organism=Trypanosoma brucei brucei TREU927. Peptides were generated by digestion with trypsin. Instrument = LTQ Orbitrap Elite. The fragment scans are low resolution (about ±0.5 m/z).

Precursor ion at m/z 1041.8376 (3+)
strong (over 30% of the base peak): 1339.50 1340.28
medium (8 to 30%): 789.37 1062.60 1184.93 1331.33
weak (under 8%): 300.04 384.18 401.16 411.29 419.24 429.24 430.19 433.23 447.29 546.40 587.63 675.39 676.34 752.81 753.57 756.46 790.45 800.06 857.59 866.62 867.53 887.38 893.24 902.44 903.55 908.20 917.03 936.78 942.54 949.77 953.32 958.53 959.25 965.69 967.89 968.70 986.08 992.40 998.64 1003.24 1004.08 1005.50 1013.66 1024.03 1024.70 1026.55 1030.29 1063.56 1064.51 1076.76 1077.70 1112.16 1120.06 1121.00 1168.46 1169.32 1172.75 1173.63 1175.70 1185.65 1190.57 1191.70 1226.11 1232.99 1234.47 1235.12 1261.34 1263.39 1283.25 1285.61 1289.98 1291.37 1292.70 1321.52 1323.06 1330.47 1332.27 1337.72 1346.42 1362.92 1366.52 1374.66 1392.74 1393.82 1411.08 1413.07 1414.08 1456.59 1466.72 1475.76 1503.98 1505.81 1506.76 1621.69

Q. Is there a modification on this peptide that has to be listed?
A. Yes. To report: carbamidomethylation on C19.

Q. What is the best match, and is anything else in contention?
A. {"DPSFPLVESFRVEDLTTQC(+57.02)LNELEER": 0.99}

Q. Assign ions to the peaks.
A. 546.40 is y(4) | 789.37 is y(6) | 902.44 is y(7) | 1062.60 is y(8) | 1190.57 is y(9) | 1076.76 is y(17)++ | 1120.06 is y(18)++ | 1184.93 is y(19)++ | 1339.50 is y(22)++ | 447.29 is b(4) | 917.03 is b(16)++ | 429.24 is b(4)-H2O | 958.53 is b(17)-H2O++ | 790.45 is y(6) M+1 | 903.55 is y(7) M+1 | 1063.56 is y(8) M+1 | 1191.70 is y(9) M+1

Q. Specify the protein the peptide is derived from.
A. Uncharacterized protein (Tb10.389.1710, Q389D7), residues 171 to 196.

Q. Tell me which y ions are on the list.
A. y4, y6, y7, y8, y9, y17, y18, y19 and y22.

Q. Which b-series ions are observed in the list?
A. b4 and b16.